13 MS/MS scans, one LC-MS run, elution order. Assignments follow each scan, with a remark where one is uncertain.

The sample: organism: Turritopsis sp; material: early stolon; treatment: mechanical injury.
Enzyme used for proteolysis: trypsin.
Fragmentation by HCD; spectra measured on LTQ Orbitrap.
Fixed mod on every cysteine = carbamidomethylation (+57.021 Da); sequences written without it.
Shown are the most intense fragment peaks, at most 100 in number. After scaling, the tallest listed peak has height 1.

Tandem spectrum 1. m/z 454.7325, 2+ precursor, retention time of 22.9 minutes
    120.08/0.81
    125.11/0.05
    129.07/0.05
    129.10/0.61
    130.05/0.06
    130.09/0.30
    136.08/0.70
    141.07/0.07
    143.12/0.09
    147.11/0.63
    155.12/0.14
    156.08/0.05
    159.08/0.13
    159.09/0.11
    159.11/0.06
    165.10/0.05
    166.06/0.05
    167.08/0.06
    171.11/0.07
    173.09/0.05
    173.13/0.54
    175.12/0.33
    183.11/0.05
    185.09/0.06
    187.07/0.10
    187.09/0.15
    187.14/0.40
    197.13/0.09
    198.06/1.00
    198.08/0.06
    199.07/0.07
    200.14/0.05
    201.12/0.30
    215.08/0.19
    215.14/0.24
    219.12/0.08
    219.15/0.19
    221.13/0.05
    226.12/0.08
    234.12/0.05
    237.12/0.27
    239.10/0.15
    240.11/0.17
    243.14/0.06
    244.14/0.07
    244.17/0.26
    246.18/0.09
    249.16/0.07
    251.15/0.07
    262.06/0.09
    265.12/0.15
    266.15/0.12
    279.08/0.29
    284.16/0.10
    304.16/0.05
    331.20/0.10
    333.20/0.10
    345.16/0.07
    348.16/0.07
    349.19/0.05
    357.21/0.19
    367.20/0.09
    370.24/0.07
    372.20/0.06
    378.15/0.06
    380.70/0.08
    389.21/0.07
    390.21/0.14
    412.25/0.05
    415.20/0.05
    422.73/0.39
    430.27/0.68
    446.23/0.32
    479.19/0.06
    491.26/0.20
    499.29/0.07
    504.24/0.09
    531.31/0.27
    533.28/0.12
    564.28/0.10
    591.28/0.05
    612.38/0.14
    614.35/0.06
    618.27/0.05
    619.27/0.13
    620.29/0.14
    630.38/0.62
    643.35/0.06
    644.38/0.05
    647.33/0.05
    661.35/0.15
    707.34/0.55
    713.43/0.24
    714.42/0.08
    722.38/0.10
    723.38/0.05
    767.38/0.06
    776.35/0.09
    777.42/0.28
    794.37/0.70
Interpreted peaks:
129.10  y1-18
130.09  y1-17
147.11  y1
159.09  W immonium
173.13  a2
183.11  b2-18
201.12  b2
333.20  y2
345.16  y6-18^2
390.21  y3
491.26  y4
620.29  y5
707.34  y6
776.35  y7-18
794.37  y7
Best match: LSSETGWK selected as M+1
Confidence: very strong
Bonds covered: 7 of 7
Stretches of unproven order: none

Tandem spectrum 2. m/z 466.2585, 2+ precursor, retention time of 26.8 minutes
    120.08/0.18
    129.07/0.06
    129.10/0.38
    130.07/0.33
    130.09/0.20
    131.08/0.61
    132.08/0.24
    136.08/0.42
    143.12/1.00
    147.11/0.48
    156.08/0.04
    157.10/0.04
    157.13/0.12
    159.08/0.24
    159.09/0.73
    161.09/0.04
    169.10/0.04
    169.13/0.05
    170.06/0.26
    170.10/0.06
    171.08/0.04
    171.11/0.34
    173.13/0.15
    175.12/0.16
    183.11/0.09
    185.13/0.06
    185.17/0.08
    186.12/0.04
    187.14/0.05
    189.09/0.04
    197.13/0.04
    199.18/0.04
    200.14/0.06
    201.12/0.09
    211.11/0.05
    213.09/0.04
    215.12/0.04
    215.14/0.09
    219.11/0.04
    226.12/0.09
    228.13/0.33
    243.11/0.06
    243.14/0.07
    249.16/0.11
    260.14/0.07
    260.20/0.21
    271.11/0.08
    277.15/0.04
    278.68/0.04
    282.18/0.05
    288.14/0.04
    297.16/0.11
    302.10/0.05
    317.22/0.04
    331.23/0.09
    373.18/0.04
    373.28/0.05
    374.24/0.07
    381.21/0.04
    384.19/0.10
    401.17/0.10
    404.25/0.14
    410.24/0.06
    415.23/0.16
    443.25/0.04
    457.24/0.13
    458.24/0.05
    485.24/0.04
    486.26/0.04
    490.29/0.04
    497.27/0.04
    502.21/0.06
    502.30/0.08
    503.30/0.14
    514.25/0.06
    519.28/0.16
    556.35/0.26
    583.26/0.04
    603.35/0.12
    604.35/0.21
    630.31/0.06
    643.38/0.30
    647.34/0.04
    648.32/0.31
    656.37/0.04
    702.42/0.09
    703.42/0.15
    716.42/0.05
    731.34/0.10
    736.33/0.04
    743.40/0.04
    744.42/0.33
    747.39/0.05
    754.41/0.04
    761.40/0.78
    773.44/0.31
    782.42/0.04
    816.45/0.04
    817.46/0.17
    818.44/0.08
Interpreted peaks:
129.10  y1-18
130.09  y1-17
147.11  y1
159.09  W immonium
260.14  a2
260.20  y2
278.68  y5^2
288.14  b2
297.16  int PQA
331.23  y3
410.24  int PQAI
457.24  p-17^2
556.35  y5
643.38  y6
744.42  y7
Best match: WTSPQAIK selected as M+1
Confidence: very strong
Bonds covered: 6 of 7
Stretches of unproven order: P4-Q5

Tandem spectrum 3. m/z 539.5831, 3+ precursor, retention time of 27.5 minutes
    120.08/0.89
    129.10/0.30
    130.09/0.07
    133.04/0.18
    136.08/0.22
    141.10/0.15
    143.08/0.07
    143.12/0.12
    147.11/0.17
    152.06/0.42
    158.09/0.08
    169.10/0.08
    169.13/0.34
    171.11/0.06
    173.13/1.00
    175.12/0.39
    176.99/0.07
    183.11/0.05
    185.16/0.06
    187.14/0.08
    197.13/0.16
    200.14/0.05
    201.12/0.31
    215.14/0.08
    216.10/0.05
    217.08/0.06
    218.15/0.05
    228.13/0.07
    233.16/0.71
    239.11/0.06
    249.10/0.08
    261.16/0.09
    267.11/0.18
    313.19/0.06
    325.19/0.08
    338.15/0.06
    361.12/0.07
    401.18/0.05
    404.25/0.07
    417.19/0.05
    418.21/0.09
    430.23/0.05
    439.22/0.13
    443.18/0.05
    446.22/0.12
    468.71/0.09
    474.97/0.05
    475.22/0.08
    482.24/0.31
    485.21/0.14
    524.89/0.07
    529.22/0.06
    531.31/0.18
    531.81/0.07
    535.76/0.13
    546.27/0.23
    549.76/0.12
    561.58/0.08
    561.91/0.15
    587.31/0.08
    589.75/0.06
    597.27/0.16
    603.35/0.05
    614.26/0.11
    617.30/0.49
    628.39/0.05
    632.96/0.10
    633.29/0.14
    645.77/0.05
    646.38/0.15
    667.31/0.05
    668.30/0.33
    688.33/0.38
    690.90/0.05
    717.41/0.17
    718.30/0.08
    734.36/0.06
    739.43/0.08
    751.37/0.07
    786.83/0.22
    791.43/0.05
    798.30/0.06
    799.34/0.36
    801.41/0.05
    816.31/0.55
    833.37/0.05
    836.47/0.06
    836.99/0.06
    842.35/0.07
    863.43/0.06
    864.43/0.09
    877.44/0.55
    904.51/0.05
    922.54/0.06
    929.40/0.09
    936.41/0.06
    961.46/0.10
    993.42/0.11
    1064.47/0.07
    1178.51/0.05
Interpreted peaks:
120.08  F immonium
158.09  y1-17
175.12  y1
239.11  a2
249.10  b2-18
267.11  b2
338.15  b3
401.18  y3-17
418.21  y3
443.18  int AQQD
485.21  b4
546.27  y4
617.30  y5
799.34  b7
Best match: HEAFQADISAQQDR selected as M+1
Confidence: moderate
Lower-ranked matches: HEAFQ(+0.98)ADISAQQDR (very weak)

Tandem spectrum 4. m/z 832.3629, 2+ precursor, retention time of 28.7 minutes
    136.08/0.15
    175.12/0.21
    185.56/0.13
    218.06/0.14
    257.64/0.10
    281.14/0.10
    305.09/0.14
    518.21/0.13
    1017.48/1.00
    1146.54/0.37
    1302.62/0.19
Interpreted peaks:
175.12  y1
218.06  b2
305.09  b3
518.21  b6
1017.48  y8
1146.54  y9
1302.62  y11
Best match: CGSGGVEPQSETNWR
Confidence: strong
Precursor error: +3.4 ppm
Bonds covered: 6 of 14
Stretches of unproven order: C1-G2, G5-V6, P8-W14

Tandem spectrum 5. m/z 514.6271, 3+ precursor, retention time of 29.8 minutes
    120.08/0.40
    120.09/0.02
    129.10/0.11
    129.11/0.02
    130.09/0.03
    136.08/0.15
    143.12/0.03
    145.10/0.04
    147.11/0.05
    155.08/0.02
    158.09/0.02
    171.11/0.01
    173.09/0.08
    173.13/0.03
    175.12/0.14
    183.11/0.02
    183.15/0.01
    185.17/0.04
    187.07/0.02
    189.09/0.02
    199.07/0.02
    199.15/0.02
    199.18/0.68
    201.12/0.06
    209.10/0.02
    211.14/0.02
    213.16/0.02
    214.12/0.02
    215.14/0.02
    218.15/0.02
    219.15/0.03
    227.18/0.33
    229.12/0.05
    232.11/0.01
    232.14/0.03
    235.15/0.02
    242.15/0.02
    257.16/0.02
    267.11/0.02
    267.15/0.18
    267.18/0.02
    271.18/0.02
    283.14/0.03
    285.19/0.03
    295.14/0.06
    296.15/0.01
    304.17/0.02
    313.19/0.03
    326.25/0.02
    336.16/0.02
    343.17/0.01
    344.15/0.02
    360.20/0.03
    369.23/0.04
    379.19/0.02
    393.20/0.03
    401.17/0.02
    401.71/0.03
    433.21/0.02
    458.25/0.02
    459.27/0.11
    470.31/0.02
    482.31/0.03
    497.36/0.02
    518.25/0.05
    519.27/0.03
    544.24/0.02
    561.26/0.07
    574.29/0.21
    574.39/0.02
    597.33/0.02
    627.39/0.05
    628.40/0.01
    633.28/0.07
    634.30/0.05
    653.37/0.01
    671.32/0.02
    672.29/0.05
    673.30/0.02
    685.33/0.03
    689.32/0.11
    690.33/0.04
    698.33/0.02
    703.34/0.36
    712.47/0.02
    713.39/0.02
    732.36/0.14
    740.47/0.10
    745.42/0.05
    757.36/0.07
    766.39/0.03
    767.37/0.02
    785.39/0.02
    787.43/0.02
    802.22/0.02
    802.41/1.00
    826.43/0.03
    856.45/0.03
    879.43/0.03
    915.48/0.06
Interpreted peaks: none
Best match: no peptide assigned

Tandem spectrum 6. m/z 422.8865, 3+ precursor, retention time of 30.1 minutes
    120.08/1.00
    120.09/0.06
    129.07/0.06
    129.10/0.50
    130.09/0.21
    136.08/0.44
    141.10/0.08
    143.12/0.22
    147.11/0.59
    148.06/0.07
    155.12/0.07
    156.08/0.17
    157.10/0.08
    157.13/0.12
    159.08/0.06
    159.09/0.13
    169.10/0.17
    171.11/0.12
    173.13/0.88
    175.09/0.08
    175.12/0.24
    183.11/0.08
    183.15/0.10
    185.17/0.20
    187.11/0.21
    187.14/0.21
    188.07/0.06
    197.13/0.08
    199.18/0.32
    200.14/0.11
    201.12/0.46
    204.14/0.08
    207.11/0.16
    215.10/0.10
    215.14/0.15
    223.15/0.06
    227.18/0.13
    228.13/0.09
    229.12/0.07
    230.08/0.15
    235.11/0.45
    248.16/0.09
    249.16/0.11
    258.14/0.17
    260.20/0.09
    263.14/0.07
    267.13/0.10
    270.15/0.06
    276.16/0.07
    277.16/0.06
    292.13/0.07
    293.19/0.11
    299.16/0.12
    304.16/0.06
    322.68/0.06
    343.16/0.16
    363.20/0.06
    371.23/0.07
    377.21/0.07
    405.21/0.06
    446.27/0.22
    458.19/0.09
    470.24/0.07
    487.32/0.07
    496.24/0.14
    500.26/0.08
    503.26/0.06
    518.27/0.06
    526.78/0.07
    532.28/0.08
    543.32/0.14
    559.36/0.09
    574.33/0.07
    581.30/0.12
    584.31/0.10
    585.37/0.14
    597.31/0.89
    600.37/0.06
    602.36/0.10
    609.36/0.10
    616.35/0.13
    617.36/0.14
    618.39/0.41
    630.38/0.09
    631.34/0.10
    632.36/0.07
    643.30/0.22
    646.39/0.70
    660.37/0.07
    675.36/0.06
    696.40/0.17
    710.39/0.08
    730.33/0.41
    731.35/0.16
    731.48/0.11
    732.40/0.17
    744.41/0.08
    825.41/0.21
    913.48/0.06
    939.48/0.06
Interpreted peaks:
175.12  y1
187.11  a2
215.10  b2
299.16  y5^2
363.20  y3
496.24  b10^2
500.26  y4
518.27  y10-17^2
526.78  y10^2
597.31  y5
710.39  y6
825.41  y7
Best match: VDGGLDIPHSTR
Confidence: strong
Precursor error: +1.0 ppm
Bonds covered: 8 of 11
Stretches of unproven order: V1-D2, G3-L5

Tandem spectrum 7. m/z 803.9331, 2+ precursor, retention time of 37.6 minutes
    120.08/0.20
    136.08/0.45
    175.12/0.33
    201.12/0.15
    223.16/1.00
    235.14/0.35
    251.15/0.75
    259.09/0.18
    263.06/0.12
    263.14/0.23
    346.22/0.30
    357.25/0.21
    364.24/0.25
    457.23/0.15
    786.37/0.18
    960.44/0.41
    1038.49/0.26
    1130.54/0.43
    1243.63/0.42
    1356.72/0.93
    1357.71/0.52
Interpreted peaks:
175.12  y1
201.12  int IS
223.16  a2
251.15  b2
346.22  b3-18
364.24  b3
1130.54  y11
1243.63  y12
1356.72  y13
Best match: LHILS(-18.01)VMDQAISAAR
Confidence: very weak
Lower-ranked matches: LHILSVMDQAIS(-18.01)AAR (very weak); LHILSVMD(-18.01)QAISAAR (very weak)

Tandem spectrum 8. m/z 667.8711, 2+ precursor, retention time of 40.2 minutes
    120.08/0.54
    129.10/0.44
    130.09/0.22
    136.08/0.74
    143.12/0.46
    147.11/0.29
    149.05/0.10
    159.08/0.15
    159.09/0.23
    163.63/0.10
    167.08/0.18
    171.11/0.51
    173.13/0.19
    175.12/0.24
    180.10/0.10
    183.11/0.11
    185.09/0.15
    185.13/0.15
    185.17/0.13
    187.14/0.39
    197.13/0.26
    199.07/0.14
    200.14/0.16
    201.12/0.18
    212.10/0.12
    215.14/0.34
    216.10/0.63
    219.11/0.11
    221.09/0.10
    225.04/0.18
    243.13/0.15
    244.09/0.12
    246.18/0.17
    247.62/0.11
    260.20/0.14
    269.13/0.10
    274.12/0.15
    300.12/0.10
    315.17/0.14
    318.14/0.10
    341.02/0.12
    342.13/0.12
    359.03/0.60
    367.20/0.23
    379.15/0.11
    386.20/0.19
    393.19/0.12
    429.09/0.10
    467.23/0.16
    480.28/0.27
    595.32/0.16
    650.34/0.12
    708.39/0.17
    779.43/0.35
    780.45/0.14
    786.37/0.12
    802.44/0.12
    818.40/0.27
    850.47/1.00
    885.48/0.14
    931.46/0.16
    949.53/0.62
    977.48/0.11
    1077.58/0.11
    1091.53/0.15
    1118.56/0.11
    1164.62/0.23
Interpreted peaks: none
Best match: not identified

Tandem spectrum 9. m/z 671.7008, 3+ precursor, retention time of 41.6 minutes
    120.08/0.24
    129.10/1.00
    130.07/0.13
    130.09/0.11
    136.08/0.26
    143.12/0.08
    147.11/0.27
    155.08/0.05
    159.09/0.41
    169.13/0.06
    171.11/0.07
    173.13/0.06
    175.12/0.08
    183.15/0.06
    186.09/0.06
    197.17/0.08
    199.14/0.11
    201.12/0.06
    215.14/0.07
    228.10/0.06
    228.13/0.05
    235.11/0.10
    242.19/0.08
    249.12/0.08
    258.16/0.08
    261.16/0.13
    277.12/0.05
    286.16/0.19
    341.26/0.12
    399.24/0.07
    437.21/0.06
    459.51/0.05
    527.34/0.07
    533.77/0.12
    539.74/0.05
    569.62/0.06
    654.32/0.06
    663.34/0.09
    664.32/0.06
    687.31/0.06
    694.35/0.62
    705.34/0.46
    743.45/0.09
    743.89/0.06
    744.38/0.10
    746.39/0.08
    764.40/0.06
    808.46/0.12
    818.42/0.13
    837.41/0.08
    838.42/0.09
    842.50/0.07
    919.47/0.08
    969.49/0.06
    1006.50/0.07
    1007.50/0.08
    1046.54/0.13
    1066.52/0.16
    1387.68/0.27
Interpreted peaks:
120.08  F immonium
129.10  y1-18
130.09  y1-17
147.11  y1
159.09  W immonium
201.12  y4-17^2
242.19  b2
341.26  b3
399.24  int LVW
527.34  b4
694.35  y13^2
743.89  y14^2
746.39  b13-17^2
808.46  y8
1387.68  y13
Best match: KLVWVPSEEHGFVSASIK
Confidence: strong
Precursor error: +3.7 ppm
Bonds covered: 6 of 17
Stretches of unproven order: K1-L2, P6-H10, G11-I17

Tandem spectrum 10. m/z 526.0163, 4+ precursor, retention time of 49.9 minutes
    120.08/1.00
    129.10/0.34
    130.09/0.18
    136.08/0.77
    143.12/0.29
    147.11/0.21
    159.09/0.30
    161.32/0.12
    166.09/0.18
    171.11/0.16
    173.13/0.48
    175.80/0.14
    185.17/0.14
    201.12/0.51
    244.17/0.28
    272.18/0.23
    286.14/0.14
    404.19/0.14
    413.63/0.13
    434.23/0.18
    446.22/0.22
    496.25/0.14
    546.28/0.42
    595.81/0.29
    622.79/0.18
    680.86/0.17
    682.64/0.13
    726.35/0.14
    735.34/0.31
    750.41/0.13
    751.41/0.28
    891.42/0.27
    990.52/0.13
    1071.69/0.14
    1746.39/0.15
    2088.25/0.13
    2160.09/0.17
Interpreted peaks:
120.08  F immonium
129.10  y1-18
130.09  y1-17
136.08  Y immonium
143.12  int GI-28
147.11  y1
171.11  int GI
173.13  int VT-28
201.12  int VT
244.17  y2
446.22  y8^2
546.28  y10^2
595.81  y11^2
680.86  y13^2
735.34  y6
891.42  y8
Best match: YLDMFAGIVTVGVGHCHPK
Confidence: strong
Precursor error: +3.6 ppm
Bonds covered: 7 of 18
Stretches of unproven order: Y1-A6, G7-I8, T10-V11, G12-V13, G14-H17

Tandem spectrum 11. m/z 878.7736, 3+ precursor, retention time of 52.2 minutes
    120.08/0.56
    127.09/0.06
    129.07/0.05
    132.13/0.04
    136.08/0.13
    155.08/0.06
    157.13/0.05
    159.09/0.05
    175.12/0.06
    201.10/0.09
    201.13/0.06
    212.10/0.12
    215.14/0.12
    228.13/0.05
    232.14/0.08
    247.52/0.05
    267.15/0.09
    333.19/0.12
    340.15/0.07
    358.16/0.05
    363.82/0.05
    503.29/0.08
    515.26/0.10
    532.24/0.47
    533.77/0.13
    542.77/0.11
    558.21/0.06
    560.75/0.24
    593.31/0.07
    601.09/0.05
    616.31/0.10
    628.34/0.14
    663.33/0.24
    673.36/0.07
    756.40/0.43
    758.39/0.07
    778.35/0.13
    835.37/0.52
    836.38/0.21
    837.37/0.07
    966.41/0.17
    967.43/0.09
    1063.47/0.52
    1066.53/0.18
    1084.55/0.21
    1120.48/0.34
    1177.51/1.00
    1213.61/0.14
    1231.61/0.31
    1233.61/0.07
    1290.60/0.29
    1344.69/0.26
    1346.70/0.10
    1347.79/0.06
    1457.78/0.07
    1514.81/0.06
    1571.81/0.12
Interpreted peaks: none
Best match: unidentified

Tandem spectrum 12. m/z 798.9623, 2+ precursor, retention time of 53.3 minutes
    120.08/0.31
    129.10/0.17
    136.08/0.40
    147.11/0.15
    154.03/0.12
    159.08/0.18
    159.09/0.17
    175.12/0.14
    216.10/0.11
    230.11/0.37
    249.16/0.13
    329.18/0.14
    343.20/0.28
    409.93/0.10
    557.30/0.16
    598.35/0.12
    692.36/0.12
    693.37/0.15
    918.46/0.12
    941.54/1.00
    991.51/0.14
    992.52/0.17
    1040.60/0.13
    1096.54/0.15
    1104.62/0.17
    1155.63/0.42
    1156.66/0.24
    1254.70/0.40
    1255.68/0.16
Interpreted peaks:
159.08  b2
175.12  y1
230.11  b3
343.20  b4
557.30  b6
941.54  y9
1040.60  y10
1155.63  y11
1254.70  y12
Best match: TGAIVDVPVGTELLGR
Confidence: strong
Precursor error: +13.6 ppm
Bonds covered: 7 of 15
Stretches of unproven order: T1-G2, P8-G15

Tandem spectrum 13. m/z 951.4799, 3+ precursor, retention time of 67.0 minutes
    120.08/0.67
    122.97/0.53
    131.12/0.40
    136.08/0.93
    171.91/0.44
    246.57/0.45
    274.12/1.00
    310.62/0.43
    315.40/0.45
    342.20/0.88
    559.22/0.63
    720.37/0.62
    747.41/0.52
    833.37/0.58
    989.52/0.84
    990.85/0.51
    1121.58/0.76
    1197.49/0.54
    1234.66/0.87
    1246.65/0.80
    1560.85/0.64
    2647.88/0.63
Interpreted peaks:
120.08  F immonium
720.37  y6
1121.58  b20-18^2
1246.65  b22^2
Best match: EDAEAGKLLFGTVDTWLVWKMTQGR selected as M+1
Confidence: very weak